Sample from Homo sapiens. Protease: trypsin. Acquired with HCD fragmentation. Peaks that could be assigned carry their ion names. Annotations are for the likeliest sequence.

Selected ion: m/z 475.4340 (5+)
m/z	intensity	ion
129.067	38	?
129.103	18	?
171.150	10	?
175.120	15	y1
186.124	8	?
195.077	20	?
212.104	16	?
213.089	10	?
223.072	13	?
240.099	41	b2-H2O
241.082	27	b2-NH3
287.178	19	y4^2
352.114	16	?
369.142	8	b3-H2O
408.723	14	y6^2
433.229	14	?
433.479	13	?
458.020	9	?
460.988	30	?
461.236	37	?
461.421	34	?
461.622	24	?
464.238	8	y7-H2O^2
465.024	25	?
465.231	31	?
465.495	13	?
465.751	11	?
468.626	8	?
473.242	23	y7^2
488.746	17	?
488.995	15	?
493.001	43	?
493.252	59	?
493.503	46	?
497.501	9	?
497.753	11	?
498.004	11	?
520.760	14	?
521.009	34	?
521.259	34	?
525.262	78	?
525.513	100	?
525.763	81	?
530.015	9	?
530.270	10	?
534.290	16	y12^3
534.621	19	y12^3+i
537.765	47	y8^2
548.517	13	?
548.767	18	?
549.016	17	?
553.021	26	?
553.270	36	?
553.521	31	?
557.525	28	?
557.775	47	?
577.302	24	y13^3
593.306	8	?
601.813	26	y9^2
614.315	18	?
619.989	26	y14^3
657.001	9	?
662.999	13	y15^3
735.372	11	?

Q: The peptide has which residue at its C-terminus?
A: Residue: arginine (R).

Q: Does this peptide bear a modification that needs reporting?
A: No, none.

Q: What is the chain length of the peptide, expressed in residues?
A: Peptide length = 18 residues.

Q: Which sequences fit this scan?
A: EQEEQERLEKEEQDRLER
Probability correct: 0.99

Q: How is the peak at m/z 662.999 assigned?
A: It is y15^3 at m/z 662.999: the last 15 residues (EQERLEKEEQDRLER), charge 3+.

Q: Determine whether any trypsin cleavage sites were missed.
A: The enzyme failed to cut after R7, K10 and R15, giving a count of 3.